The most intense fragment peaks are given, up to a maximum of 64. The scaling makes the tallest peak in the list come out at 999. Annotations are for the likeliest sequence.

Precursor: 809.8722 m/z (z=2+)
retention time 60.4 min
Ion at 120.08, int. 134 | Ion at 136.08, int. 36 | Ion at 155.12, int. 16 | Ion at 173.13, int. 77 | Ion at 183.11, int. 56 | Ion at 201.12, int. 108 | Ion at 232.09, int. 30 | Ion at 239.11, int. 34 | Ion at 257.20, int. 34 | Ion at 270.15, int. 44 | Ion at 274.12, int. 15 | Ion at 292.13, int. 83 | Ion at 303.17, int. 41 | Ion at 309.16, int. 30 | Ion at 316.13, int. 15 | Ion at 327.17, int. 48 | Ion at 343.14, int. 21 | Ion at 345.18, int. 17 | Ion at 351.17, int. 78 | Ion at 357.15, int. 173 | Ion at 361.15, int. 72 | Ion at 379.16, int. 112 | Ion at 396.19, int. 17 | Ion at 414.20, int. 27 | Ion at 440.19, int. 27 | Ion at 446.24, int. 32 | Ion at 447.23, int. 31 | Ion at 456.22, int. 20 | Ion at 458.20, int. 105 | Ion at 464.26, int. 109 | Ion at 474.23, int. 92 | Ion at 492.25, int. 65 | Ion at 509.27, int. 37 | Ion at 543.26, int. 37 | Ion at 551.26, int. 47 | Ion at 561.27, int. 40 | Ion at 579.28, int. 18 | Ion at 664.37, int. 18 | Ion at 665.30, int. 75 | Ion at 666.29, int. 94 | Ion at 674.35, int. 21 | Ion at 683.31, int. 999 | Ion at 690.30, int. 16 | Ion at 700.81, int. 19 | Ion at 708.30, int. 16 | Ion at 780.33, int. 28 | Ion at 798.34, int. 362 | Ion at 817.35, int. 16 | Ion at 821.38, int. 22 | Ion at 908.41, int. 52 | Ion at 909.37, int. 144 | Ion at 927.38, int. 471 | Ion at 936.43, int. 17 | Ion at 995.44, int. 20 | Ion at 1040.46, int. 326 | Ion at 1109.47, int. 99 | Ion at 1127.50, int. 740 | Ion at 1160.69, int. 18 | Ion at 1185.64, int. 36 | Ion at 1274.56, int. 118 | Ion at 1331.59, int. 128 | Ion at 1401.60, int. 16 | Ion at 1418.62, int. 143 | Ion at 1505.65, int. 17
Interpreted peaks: 357.15 is y3 | 458.20 is y4 | 683.31 is y6 | 798.34 is y7 | 927.38 is y8 | 1040.46 is y9 | 1127.50 is y10 | 1274.56 is y11 | 1331.59 is y12 | 1418.62 is y13 | 1505.65 is y14 | 201.12 is b2 | 345.18 is b4 | 492.25 is b5 | 579.28 is b6 | 936.43 is b9 | 440.19 is y4-H2O | 665.30 is y6-H2O | 780.33 is y7-H2O | 909.37 is y8-H2O | 1401.60 is y13-NH3 | 700.81 is y13-H2O++ | 183.11 is b2-H2O | 270.15 is b3-H2O | 327.17 is b4-H2O | 474.23 is b5-H2O | 561.27 is b6-H2O | 674.35 is b7-H2O | 173.13 is a2 | 232.09 is SSG internal | 239.11 is TH internal | 274.12 is SGF-H2O internal | 292.13 is SGF internal | 379.16 is SSGF internal | 551.26 is PQTHS internal | 120.08 is F immonium
Top hit: LSSGFSLEDPQTHSN
Conf.: near certain
PTMs: none | Molecular formula: C68H103N19O27 | Theoretical neutral mass: 1617.7271 Da | Mass error: +1.7 ppm | Share of listed intensity explained: 82% | Observed mass: 1617.730 Da | Stretches of unproven order: P10-Q11, H13-N15

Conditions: The sample material stems from Homo sapiens. Recorded for this sample: material: lung tumor tissue; clinical group: non-small cell lung carcinoma; extract: MHC class I immunoprecipitation (W6/32), eluted peptides. The workflow contained no protease digestion step. Acquired on orbitrap.